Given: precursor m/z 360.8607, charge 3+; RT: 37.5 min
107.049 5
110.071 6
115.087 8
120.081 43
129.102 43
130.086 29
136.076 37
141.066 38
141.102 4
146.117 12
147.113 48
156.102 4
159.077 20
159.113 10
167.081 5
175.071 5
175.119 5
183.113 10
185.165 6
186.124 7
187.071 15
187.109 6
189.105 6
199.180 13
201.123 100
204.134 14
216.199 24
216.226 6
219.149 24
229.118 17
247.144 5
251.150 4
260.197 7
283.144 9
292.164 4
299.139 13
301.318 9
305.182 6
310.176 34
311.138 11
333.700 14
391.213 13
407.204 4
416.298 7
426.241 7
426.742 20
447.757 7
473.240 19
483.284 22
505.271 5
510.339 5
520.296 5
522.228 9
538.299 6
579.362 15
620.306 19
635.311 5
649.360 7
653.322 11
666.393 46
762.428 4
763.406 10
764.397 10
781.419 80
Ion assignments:
147.113 y1
260.197 y2
416.298 y3
579.362 y4
666.393 y5
333.700 y5(2+)
781.419 y6
391.213 y6(2+)
447.757 y7(2+)
505.271 y8(2+)
187.071 b2
129.102 y1-18
130.086 y1-17
649.360 y5-17
763.406 y6-18
764.397 y6-17
159.077 a2
407.204 internal SYR
522.228 internal DSYR
136.076 imm. Y
Candidate sequences:
1) ADIDSYRIK (0.99)
PTMs: none | Theoretical neutral mass: 1079.5611 Da | Precursor mass error: -0.8 ppm | Explained intensity: 42% | Bonds covered: 8 of 8 | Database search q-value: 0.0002 | Taxon: Mus musculus | Measured neutral mass: 1079.560 Da | Residues whose order the peaks leave open: none

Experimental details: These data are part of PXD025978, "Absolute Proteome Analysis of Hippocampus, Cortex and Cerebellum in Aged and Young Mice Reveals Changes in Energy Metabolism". Source species: Mus musculus. Conditions of this sample: strain: C57BL/10J; extract: SDS lysate, MED FASP LysC and trypsin digest. Digestion enzyme: trypsin. Data were collected with HCD fragmentation on Q Exactive HF.